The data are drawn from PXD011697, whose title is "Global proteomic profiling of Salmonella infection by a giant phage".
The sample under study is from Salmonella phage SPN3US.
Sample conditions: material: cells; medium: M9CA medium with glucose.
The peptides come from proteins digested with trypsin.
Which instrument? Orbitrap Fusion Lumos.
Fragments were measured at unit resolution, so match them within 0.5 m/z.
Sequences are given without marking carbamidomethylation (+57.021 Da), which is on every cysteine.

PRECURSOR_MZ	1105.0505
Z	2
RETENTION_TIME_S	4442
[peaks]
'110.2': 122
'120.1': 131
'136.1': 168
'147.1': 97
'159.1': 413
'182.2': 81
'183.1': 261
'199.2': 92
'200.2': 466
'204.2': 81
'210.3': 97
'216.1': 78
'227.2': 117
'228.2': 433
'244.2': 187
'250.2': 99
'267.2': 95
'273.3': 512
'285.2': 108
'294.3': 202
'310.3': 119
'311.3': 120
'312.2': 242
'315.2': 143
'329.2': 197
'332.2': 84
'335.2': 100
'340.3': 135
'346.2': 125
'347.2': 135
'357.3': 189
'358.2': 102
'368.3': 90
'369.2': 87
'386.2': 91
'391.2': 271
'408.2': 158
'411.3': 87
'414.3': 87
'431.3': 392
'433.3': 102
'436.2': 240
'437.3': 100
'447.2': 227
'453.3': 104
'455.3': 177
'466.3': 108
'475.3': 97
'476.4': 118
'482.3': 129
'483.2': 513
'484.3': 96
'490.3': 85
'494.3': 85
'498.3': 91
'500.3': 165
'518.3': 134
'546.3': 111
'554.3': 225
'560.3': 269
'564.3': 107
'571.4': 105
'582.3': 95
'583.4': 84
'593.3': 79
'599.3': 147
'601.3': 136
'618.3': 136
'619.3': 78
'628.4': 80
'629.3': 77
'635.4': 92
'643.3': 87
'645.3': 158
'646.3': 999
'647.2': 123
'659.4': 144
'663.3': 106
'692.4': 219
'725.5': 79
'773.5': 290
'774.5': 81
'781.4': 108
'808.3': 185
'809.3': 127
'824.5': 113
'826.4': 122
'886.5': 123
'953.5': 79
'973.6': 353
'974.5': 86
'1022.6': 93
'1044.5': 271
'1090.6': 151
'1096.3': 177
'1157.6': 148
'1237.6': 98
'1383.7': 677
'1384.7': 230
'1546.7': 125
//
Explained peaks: {"147.1": "y1", "294.3": "y2", "431.3": "y3", "560.3": "y4", "659.4": "y5", "773.5": "y6", "886.5": "y7", "973.6": "y8", "1044.5": "y9", "1157.6": "y10", "1383.7": "y12", "692.4": "y12++", "1546.7": "y13", "228.2": "b2", "329.2": "b3", "386.2": "b4", "500.3": "b5", "663.3": "b6", "826.4": "b7", "414.3": "y3-NH3", "210.3": "b2-H2O", "311.3": "b3-H2O", "312.2": "b3-NH3", "368.3": "b4-H2O", "482.3": "b5-H2O", "483.2": "b5-NH3", "645.3": "b6-H2O", "646.3": "b6-NH3", "808.3": "b7-H2O", "200.2": "a2", "635.4": "a6", "1096.3": "prec-H2O++", "110.2": "immonium H", "120.1": "immonium F", "136.1": "immonium Y", "484.3": "b5-NH3 isotope", "647.2": "b6-NH3 isotope", "774.5": "y6 isotope", "974.5": "y8 isotope", "1384.7": "y12 isotope"}
Proposed peptide: QVTGNYYPELASLNVEHFK [confident]
Mods: none
Chemical formula: C101H149N25O31
Calculated monoisotopic mass: 2208.0851 Da
Error: +0.6 ppm
Matched intensity: 53%
Stretches of unproven order: Q1-V2, P8-E9